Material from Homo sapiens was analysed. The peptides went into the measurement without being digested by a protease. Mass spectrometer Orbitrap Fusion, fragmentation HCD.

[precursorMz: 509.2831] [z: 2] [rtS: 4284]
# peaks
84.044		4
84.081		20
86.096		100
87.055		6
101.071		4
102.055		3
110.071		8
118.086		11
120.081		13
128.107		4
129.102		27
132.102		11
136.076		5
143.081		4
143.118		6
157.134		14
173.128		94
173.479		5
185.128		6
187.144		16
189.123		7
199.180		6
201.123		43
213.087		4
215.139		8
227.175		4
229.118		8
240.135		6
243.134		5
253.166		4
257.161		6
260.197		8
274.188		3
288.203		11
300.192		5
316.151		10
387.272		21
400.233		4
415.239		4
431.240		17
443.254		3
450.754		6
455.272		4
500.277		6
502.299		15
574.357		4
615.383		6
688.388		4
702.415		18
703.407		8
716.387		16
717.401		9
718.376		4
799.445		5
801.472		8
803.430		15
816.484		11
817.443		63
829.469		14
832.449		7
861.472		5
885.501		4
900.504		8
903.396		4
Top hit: SLDSLDLRV
Certainty: 99%
Other candidates: none
Mods: none
Chemical formula: C43H76N12O16
Protein's organism: Homo sapiens
Measured neutral mass: 1016.552 Da
Order taken from the database: S1-L2
Fragment assignments:
Imm-L/I: 86.096
y(1): 118.086
a(2): 173.128
b(2): 201.123
int(LD): 229.118
y(2)-NH3: 257.161
y(2): 274.188
b(3): 316.151
y(3): 387.272
prec-H2O++: 500.277
y(4): 502.299
y(5): 615.383
y(6): 702.415
y(7): 817.443
Probable second peptide in the scan: RLANFGGLAV, 2+, precursor 509.30. Ions: y(2) 189.123, b(4) 455.272, b(7) 716.387, b(8) 829.469, b(9) 900.504